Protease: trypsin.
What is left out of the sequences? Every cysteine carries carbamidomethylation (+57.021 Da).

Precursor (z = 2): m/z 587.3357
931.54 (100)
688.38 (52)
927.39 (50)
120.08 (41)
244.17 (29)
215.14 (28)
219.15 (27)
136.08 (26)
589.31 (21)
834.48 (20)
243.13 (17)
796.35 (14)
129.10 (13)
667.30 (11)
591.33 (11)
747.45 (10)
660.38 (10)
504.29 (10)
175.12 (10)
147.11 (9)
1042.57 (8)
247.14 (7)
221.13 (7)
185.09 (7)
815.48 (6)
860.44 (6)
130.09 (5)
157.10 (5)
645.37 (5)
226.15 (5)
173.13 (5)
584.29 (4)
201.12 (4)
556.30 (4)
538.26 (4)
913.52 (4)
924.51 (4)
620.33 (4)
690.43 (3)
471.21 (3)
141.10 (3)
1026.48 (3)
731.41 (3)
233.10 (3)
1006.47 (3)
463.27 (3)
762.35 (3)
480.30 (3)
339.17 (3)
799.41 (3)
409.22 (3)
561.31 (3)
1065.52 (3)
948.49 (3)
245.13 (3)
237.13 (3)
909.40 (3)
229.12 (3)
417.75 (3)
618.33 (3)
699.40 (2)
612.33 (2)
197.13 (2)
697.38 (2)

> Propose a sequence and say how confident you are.
- IEPSGPIHVPK (confidence 99%)

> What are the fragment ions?
y1 147.11
y2 244.17
y4 480.30
y6 690.43
y7 747.45
y8 834.48
y8^2+ 417.75
y9 931.54
b2 243.13
y1-H2O 129.10
y1-NH3 130.09
y2-H2O 226.15
y4-NH3 463.27
y9-H2O 913.52
y10-H2O 1042.57
a2 215.14
int(PSGP) 339.17
int(PSGPIH) 589.31

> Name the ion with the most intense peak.
m/z 931.54, ion y9, the last 9 residues (PSGPIHVPK), charge 1+.

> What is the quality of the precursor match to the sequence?
The calculated value is m/z 587.3350, and the resulting error is +1.3 ppm.